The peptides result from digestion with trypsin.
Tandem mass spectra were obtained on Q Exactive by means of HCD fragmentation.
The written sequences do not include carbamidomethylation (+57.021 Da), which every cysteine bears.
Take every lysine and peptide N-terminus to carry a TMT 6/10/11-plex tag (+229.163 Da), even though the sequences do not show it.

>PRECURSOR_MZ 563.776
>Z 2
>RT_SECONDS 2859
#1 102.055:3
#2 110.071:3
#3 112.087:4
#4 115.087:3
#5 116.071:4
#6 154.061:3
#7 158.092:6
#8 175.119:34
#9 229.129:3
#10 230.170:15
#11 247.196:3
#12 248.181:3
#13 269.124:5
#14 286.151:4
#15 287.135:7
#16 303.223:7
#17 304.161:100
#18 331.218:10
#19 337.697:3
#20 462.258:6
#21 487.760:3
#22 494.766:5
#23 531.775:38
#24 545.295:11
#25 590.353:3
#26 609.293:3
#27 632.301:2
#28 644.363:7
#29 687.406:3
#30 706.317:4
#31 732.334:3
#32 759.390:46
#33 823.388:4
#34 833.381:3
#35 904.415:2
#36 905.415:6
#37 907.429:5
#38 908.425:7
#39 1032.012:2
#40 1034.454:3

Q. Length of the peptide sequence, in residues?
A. Residue count: 7.

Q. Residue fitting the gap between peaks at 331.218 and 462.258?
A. The difference is 131.040, which corresponds to methionine (M), residue mass 131.040.

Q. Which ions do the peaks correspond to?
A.
y1 +R 175.119
y2 +E 304.161
b1 +T 331.218
b2 +M 462.258
b3 +M[Oxidation] 609.293
b5 +VD 823.388
y1-NH3 158.092
y2-H2O 286.151
y2-NH3 287.135
y6-CH4SO 732.334
b3-CH4SO 545.295
b4-CH4SO 644.363
b5-CH4SO 759.390
a1 303.223
precursor-CH4SO^2 531.775
immonium E 102.055
immonium R-NH3 112.087
intact tag 230.170

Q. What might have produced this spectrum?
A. TMM[Oxidation]VDER (highly likely, 95%)

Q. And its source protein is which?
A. Ras association (RalGDS/AF-6) and pleckstrin homology domains 1 (Raph1, F2Z3U3), residues 285 to 291.